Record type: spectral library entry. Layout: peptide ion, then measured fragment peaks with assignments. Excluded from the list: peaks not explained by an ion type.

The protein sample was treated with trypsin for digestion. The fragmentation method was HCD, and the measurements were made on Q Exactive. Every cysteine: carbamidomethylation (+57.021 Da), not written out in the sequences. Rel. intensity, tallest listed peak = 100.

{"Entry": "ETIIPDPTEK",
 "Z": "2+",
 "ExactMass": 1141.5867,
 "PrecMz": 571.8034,
 "mz_array": [799.4146,686.3365,589.2831,474.2567,456.2461,377.2044,344.1823,343.6717,328.1510,326.1715,310.1403,276.1557,258.1453,231.0977,215.1391,213.0872,211.1444,203.1030,199.1078,197.1281,187.1445,183.1494,147.1131,130.0867,129.1026,102.0556,86.0971,84.0816,84.0451],
 "intensity_array": [4.55,42.58,3.94,70.46,12.29,6.16,5.35,3.72,7.52,19.91,6.88,7.83,5.95,14.81,15.83,34.59,9.75,6.79,4.29,4.21,3.49,8.38,5.80,4.65,19.79,6.04,100.00,14.66,6.65],
 "ann": ["y7","y6","y5","y4","y4-18","y3","b3","y6^2+","int. PTE","b3-18","int. PDP","y2","y2-18","b2","int. TI","b2-18","int. IP","a2","int. PT","int. TI-18","int. TI-28","int. IP-28","y1","y1-17","y1-18","a1","immonium L/I","immonium K-17","immonium E-18"]}
Probability correct: 0.99

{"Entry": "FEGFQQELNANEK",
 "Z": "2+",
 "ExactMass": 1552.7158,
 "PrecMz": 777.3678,
 "mz_array": [1277.6106,1056.5007,945.4646,928.4389,817.4064,688.3643,575.2796,558.2541,461.2369,390.1986,373.1726,334.1402,333.1563,316.1302,277.1187,276.1557,276.1346,258.1453,258.1090,249.1238,240.0982,205.0976,186.0880,177.1027,147.1131,130.0866,129.1026,120.0812],
 "intensity_array": [6.35,11.50,11.91,14.69,16.59,17.70,24.95,5.86,17.37,13.40,9.14,33.96,6.96,6.99,41.43,6.78,8.13,14.61,6.43,51.07,8.71,7.49,5.80,17.48,45.34,31.03,45.95,100.00],
 "ann": ["y11","y9-17","y8","y8-17","y7","y6","y5","y5-17","y4","y3","y3-17","b3","int. GFQ","b3-18","b2","y2","int. FQ","y2-18","int. QE","a2","int. QE-18","int. GF","int. NA","int. GF-28","y1","y1-17","y1-18","immonium F"]}
Probability correct: 0.99

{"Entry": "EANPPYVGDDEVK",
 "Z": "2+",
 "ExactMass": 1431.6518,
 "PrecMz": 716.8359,
 "mz_array": [1118.5383,1100.5236,1021.4842,1003.4702,924.4320,761.3685,662.3002,647.2659,629.2958,605.2796,559.7729,532.2427,511.2470,490.2508,457.2450,417.1261,375.2247,360.1924,358.1768,357.2149,315.1298,297.1199,288.0827,261.1237,246.1816,245.0776,233.1287,201.0873,195.1134,186.0877,183.0768,173.0924,167.1183,147.1131,136.0760,130.0866,129.1026,102.0556],
 "intensity_array": [58.25,8.39,100.00,8.73,42.85,55.91,71.63,10.67,16.80,9.06,76.32,12.95,32.96,22.86,18.25,11.95,9.31,8.16,18.01,13.96,20.69,39.92,6.76,26.42,40.31,14.25,23.84,31.79,6.62,9.48,50.98,28.78,6.74,59.96,24.28,29.39,55.52,31.57],
 "ann": ["y10","y10-18","y9","y9-18","y8","y7","y6","int. PYVGDD","int. PPYVGD","y5","y10^2+","int. PYVGD","y9^2+","y4","int. PPYV","int. GDDE","y3","int. PYV","int. PPY","y3-18","b3","b3-18","int. GDD","int. PY","y2","int. DE","int. PY-28","b2","int. PP","int. AN","b2-18","a2","int. PP-28","y1","immonium Y","y1-17","y1-18","a1"]}
Probability correct: 0.99

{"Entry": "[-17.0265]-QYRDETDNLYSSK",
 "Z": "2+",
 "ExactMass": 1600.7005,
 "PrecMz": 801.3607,
 "mz_array": [1455.6099,1427.6091,1368.5719,1350.5712,1340.5745,1281.5397,1253.5469,1118.4766,1101.4545,1090.4821,1005.3921,988.3716,977.3995,927.4456,891.3491,873.3376,792.3524,776.3226,711.3695,675.2736,647.2820,559.7411,546.2314,529.2039,484.2413,466.2324,431.2046,379.6599,346.1248,321.1773,303.1658,251.1030,247.1082,234.1452,233.0927,230.0778,228.1348,216.1347,147.1131,136.0760,130.0866,129.1026],
 "intensity_array": [4.42,8.90,8.51,6.19,14.71,22.19,28.37,53.81,4.77,47.92,100.00,4.23,4.17,3.87,73.34,4.84,5.65,13.45,6.65,15.37,4.12,7.02,10.64,4.81,26.73,3.95,5.84,3.98,5.69,55.71,6.19,4.67,7.34,45.73,4.37,6.49,3.91,17.18,40.58,86.82,26.29,46.00],
 "ann": ["b12","a12","b11","b11-18","a11","b10","a10","b9","b9-17","a9","b8","b8-17","a8","y8","b7","b7-18","p-18^2+","b6","y6","b5","a5","b9^2+","b4","b4-17","y4","y4-18","b3","b6-18^2+","int. DET","y3","y3-18","int. YS","a2","y2","int. YS-18","int. DN","int. NL","y2-18","y1","immonium Y","y1-17","y1-18"]}
Probability correct: 0.99

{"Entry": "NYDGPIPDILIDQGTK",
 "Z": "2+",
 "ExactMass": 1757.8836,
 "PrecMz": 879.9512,
 "mz_array": [1481.7909,1366.7550,1309.7451,1099.6010,1082.5825,1081.5924,887.5223,774.4372,667.3665,661.3525,552.3384,548.2686,450.1624,439.2562,433.2412,416.2149,415.2307,393.1400,376.1144,375.1300,326.1716,305.1828,278.1140,270.1090,268.1653,261.0874,250.1189,227.1758,213.0872,211.1441,199.1809,183.1496,155.0817,147.1129,136.0760,130.0865,129.1026,127.0869],
 "intensity_array": [5.75,9.23,6.24,100.00,6.25,8.80,19.01,19.95,8.28,28.76,9.97,31.76,5.89,28.71,28.10,17.74,8.66,10.72,6.43,5.59,28.27,8.29,21.74,14.22,8.39,18.31,60.30,5.91,22.33,9.27,5.96,34.30,17.10,8.32,44.02,5.64,20.58,6.83],
 "ann": ["y14","y13","y12","y10","y10-17","y10-18","y8","y7","int. PDILID","y6","int. PDILI","y5","b4","int. IPDI","y4","y4-17","y4-18","b3","b3-17","b3-18","int. IPD","y3","b2","int. DGP","int. GPI","b2-17","a2","int. IL","int. PD","int. PI","int. IL-28","int. PI-28","int. GP","y1","immonium Y","y1-17","y1-18","int. GP-28"]}
Probability correct: 0.99

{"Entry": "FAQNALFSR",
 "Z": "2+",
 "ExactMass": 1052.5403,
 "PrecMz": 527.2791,
 "mz_array": [906.4797,889.4549,835.4437,818.4184,817.4344,707.3837,690.3575,593.3414,522.3041,409.2200,392.1924,347.1718,314.1463,299.1714,262.1513,245.1247,243.1094,219.1132,200.1034,191.1182,186.0874,175.1192,158.0928,120.0812,101.0716,86.0972,84.0452],
 "intensity_array": [8.35,1.86,16.09,9.40,2.56,31.13,3.65,15.93,19.04,29.20,5.13,2.32,3.04,3.55,10.16,4.72,3.70,12.35,4.35,29.08,3.49,11.90,4.10,100.00,22.72,21.25,12.17],
 "ann": ["y8","y8-17","y7","y7-17","y7-18","y6","y6-17","y5","y4","y3","y3-17","b3","int. AQN","int. NAL","y2","y2-17","int. QN","b2","int. AQ","a2","int. NA","y1","y1-17","immonium F","immonium Q","immonium L/I","immonium Q-17"]}
Probability correct: 0.99